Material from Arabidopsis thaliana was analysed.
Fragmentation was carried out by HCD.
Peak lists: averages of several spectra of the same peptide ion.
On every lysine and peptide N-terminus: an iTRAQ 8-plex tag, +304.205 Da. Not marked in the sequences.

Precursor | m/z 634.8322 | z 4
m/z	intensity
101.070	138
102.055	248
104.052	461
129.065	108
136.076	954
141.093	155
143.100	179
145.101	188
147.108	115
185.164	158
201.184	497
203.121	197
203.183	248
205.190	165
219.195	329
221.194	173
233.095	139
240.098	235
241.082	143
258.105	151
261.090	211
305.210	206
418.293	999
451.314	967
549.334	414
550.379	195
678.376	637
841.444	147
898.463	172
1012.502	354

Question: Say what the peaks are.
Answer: y1 at 451.314 | y2 at 550.379 | b1 at 418.293 | b2 at 549.334 | b3 at 678.376 | b4 at 841.444 | b5 at 898.463 | b6 at 1012.502 | internal-ME-CO at 233.095 | internal-EQ-H2O at 240.098 | internal-EQ at 258.105 | internal-ME at 261.090 | imm. Q at 101.070 | imm. E at 102.055 | imm. M at 104.052 | imm. Y at 136.076 | intact tag at 305.210

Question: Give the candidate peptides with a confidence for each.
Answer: {"LMEYGNMLVMEQENVK": "confident, 99%"}

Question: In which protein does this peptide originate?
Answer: Ribulose bisphosphate carboxylase/oxygenase activase, chloroplastic (RCA, P10896), residues 393 to 408.

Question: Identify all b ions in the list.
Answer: b1, b2, b3, b4, b5 and b6.